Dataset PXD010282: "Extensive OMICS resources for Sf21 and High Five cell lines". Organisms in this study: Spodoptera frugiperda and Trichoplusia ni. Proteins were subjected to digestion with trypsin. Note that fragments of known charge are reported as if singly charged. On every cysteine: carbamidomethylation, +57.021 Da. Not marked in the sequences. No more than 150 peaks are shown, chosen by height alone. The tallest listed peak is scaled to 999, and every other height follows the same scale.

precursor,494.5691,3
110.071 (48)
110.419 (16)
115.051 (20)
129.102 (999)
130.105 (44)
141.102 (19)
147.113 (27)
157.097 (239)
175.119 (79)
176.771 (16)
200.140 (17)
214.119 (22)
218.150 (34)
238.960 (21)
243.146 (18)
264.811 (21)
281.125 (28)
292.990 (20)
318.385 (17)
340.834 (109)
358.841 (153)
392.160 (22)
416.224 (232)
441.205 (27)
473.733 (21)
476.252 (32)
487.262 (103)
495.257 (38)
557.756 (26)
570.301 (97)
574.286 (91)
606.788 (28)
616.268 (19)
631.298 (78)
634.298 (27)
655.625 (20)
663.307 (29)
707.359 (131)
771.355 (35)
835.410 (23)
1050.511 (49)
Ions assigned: 110.071: imm(H) | 115.051: int GG | 129.102: a2 | 130.105: a2 13C | 157.097: b2 | 175.119: y1 | 214.119: b3 | 416.224: y4 | 441.205: y8-18^2 | 487.262: y5 | 557.756: y10^2 | 570.301: y6-64 | 634.298: y6 | 663.307: y13^2 | 707.359: y7-64 | 771.355: y7 | 1050.511: y10-64
Call: GVGGPSQQHM[Oxidation]APGSR
Estimated probability: 0.99
Other possibilities: none in contention
Molecular formula: C59H96N22O21S | Calculated mass: 1480.6841 Da | Precursor error: +0.9 ppm | Intensity explained: 71% | Backbone bonds with an ion: 8 of 14 | Protein's organism: Spodoptera frugiperda | Observed mass: 1480.685 Da